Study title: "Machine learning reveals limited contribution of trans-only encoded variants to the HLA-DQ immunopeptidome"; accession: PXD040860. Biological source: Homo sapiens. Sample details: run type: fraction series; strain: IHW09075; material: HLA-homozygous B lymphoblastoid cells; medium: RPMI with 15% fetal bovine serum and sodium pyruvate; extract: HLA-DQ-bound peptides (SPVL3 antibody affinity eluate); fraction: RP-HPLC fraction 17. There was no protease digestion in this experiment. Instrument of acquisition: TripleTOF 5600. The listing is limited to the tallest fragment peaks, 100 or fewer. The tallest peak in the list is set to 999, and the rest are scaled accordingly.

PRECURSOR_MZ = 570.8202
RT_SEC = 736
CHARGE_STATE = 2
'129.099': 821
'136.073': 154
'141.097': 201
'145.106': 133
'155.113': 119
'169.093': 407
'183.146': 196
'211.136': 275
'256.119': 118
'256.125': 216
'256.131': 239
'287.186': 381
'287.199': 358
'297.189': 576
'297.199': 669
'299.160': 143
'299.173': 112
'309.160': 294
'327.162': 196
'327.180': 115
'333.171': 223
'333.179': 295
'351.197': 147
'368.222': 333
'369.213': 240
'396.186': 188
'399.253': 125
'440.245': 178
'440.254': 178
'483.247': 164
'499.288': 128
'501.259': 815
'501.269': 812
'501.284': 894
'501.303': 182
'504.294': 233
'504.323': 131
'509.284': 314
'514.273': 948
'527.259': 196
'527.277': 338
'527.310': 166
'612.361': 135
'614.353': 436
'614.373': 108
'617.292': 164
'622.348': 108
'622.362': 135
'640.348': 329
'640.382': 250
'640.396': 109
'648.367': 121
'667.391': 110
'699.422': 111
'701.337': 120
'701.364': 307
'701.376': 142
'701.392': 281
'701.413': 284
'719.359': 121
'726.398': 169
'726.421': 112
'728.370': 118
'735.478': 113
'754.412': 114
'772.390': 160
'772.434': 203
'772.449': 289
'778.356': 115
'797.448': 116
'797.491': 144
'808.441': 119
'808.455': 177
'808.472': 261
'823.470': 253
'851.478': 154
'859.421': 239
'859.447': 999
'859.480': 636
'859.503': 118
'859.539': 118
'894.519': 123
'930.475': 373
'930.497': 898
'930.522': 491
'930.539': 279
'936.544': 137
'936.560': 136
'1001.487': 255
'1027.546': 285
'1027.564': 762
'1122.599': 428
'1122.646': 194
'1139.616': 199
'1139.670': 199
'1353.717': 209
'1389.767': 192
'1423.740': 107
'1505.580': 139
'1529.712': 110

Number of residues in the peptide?
12 residues long.

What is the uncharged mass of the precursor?
The m/z less the proton mass (1.00728), all multiplied by 2, is 1139.626 Da.

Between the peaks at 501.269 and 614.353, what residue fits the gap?
The interval measures 113.084 and matches leucine or isoleucine (L/I), residue mass 113.084.

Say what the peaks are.
183.15 = a2 | 211.14 = b2 | 256.13 = int. PAS | 297.19 = int. PAK | 299.16 = y6-NH3^2+ | 327.16 = int. PASA | 333.18 = y3 | 351.20 = y7^2+ | 369.21 = b4 | 440.25 = b5 | 483.25 = y5-H2O | 499.29 = a6 | 501.27 = y5 | 504.29 = b11^2+ | 509.28 = b6-H2O | 514.27 = y11^2+ | 527.28 = b6 | 614.35 = y6 | 622.36 = b7-H2O | 640.38 = b7 | 701.38 = y7 | 754.41 = y8-H2O | 772.43 = y8 | 808.46 = b9 | 859.45 = y9 | 930.50 = y10 | 936.54 = b10 | 1027.55 = y11

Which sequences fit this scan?
1. LPASASLPAKAD, very high

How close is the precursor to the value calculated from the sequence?
A theoretical m/z of 570.8166 puts the error at +6.3 ppm.

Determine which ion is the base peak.
Assignment for m/z 859.447: y9, i.e. the last 9 residues (SASLPAKAD), charge 1+.

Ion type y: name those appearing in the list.
y3, y5, y6, y7, y8, y9, y10 and y11.

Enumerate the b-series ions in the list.
b2, b4, b5, b6, b7, b9, b10 and b11.